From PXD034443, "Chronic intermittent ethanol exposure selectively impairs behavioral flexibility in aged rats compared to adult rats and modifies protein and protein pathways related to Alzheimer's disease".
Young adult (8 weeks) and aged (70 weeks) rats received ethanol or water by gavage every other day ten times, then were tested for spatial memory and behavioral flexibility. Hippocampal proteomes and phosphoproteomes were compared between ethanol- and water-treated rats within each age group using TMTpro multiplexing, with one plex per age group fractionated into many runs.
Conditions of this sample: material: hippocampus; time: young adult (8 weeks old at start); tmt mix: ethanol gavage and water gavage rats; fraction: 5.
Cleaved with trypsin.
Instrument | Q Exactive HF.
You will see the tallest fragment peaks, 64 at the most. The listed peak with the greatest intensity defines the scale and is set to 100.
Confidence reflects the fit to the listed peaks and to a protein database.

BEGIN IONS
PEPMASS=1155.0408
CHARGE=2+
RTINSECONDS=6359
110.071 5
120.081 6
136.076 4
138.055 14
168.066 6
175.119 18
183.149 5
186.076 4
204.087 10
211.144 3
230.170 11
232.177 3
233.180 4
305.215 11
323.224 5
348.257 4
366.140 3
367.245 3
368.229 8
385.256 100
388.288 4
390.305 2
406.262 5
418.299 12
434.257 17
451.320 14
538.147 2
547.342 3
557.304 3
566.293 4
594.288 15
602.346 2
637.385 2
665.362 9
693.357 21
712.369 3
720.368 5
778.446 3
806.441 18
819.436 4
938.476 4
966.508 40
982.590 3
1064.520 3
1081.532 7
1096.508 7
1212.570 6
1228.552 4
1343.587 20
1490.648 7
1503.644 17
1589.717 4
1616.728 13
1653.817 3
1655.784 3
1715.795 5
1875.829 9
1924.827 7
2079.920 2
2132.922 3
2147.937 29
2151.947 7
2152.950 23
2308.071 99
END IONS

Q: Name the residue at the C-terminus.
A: Arginine [R].

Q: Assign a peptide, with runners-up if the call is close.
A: [+304.2071]-EC[+57.0215]VIC[+57.0215]MMDFVYGDPIR
Posterior probability: 0.99

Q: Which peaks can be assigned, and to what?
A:
120.081	F immonium
136.076	Y immonium
175.119	y1
183.149	int(PI-CO)
211.144	int(PI)
305.215	tag ion
367.245	y3-H2O
368.229	y3-NH3
385.256	y3
406.262	a1
434.257	b1
538.147	int(C[+57.0215]MMD)
557.304	y5
566.293	a2
594.288	b2
665.362	a3
693.357	b3
720.368	y6
778.446	a4
806.441	b4
819.436	y7
966.508	y8
1081.532	y9
1212.570	y10
1228.552	b7
1343.587	b8
1490.648	b9
1503.644	y12
1589.717	b10
1616.728	y13
1715.795	y14
1875.829	y15
1924.827	b13